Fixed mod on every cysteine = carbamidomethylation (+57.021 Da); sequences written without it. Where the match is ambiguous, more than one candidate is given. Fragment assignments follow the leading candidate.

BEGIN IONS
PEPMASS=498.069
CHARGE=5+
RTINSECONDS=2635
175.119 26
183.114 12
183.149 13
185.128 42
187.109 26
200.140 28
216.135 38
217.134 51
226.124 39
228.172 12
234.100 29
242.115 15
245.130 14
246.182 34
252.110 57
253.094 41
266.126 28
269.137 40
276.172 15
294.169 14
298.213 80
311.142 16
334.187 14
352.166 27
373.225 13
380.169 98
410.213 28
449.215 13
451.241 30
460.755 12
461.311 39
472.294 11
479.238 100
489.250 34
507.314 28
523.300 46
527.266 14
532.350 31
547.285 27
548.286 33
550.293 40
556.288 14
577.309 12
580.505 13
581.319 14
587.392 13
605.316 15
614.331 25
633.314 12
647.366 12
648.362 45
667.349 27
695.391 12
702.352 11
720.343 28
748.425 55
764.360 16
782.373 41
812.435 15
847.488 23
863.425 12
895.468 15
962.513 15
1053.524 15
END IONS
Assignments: 246.182 -> y2 | 461.311 -> y4 | 532.350 -> y5 | 647.366 -> y6 | 748.425 -> y7 | 847.488 -> y8 | 962.513 -> y9 | 550.293 -> y10++ | 648.362 -> y12++ | 252.110 -> b3 | 380.169 -> b4 | 479.238 -> b5 | 633.314 -> b7 | 720.343 -> b8 | 547.285 -> b16+++ | 228.172 -> y2-H2O | 234.100 -> b3-H2O | 352.166 -> b8-NH3++ | 451.241 -> a5 | 605.316 -> a7 | 242.115 -> PGS internal | 334.187 -> PVH internal | 373.225 -> PFK internal | 449.215 -> PVHD internal | 472.294 -> PFKV internal | 548.286 -> PVHDV internal | 614.331 -> PGSPFK internal
Proposed sequence: GGHQVPGSPFKVPVHDVTDASKVK (99%)
Modified residues: none; Theoretical neutral mass: 2485.3078 Da; Explained intensity: 48%; Backbone bonds with an ion: 14 of 23; Stretches of unproven order: G1-H3, P6-G7, P9-V12, P13-V14, S21-K22, V23-K24

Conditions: The sample was obtained from Homo sapiens. Note that fragmentation was by HCD.